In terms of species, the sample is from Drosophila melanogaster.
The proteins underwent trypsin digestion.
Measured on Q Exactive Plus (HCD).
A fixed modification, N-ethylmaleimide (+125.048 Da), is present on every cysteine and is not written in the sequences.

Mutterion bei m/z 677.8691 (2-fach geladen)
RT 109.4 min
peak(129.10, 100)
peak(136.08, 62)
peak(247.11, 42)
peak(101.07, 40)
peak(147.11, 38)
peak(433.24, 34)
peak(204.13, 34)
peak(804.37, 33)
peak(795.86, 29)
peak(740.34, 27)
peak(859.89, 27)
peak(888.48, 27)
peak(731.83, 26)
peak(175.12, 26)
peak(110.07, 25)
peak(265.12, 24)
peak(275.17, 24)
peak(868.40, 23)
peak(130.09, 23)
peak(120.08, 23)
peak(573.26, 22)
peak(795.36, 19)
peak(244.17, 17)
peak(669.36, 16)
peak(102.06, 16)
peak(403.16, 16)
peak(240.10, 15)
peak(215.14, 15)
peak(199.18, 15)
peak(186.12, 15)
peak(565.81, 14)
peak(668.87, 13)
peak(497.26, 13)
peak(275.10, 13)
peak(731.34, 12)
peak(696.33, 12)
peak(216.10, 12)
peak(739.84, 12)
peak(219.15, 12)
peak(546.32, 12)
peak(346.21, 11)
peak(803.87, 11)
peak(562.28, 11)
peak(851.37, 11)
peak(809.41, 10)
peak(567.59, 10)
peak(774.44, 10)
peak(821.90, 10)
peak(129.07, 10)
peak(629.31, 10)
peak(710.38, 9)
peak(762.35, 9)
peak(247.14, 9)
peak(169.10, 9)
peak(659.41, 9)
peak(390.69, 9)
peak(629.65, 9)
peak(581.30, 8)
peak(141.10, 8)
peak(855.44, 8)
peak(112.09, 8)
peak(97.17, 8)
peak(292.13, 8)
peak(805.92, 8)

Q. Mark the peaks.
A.
  147.11 y1 +K
  204.13 y2 +G
  275.17 y3 +A
  346.21 y4 +A
  433.24 y5 +S
  546.32 y6 +I
  659.41 y7 +I
  774.44 y8 +D
  888.48 y9 +N
  565.81 y12++ +GGK
  581.30 b6
  696.33 b7 +D
  809.41 b8 +I
  129.10 y1-H2O
  130.09 y1-NH3
  186.12 y2-H2O
  265.12 b3-NH3
  668.87 precursor-H2O++
  669.36 precursor-NH3++
  101.07 immonium Q

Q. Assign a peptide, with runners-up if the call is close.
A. {"(pyro)-QLGGKNDIISAAGK": "confident"}